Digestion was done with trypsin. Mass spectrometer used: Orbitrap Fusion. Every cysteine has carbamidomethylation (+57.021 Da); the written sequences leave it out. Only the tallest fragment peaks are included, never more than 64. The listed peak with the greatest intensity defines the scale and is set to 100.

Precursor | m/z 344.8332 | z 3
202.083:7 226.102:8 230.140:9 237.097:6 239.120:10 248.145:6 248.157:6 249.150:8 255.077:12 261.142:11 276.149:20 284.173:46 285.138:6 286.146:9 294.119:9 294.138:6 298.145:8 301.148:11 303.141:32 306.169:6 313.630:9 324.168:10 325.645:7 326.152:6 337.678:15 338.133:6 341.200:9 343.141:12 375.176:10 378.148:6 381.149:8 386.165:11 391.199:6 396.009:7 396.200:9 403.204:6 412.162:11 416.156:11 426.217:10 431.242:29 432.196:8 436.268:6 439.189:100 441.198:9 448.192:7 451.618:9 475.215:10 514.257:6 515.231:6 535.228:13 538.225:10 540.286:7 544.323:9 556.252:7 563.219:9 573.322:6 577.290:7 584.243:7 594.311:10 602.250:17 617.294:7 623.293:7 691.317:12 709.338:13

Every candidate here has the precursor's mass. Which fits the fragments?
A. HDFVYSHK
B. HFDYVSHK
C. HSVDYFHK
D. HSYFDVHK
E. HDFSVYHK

Answer: C
b and y ions matched in the spectrum: 1 for A, 3 for B, 7 for C, 2 for D and 1 for E.

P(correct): 95%
Ion assignments: 284.173 y2 | 324.168 b3 | 431.242 y3 | 439.189 b4 | 584.243 b5-H2O | 594.311 y4 | 602.250 b5 | 691.317 y5-H2O | 709.338 y5